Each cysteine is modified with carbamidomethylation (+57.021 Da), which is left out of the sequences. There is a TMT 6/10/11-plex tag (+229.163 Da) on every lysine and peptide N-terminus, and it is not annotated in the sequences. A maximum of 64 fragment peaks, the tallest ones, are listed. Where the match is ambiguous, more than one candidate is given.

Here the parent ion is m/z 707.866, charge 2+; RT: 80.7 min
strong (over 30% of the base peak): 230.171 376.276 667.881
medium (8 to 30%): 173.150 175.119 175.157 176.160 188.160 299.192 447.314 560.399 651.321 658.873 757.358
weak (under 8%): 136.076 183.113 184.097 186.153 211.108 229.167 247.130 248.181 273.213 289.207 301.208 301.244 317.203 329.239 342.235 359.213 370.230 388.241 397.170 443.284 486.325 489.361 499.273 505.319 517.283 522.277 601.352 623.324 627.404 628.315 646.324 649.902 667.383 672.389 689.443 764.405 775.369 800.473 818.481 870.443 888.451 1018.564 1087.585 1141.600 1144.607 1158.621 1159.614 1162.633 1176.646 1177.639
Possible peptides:
* S(ph)AEEELAK, firm
PTMs: phosphorylation on S1
Monoisotopic mass: 1413.7158 Da
Intensity explained: 44%
Bonds covered: 6 of 7
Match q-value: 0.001
Measured neutral mass: 1413.717 Da
Annotated peaks: y1 +K 376.28, y2 +A 447.31, y3 +L 560.40, y4 +E 689.44, y5 +E 818.48, y7 +AE 1018.56, b1 +S(ph) 397.17, y5-H2O 800.47, b2-H3PO4 370.23, b3-H3PO4 499.27, b4-H3PO4 628.32, b5-H3PO4 757.36, b6-H3PO4 870.44, precursor-H3PO4^2+ 658.87, tag ion 230.17

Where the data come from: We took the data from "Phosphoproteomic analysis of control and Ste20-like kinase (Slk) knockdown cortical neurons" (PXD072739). The specimen is from Mus musculus. Peptides were produced with trypsin as the protease. Peptides were fragmented with HCD and the spectra were recorded on Q Exactive.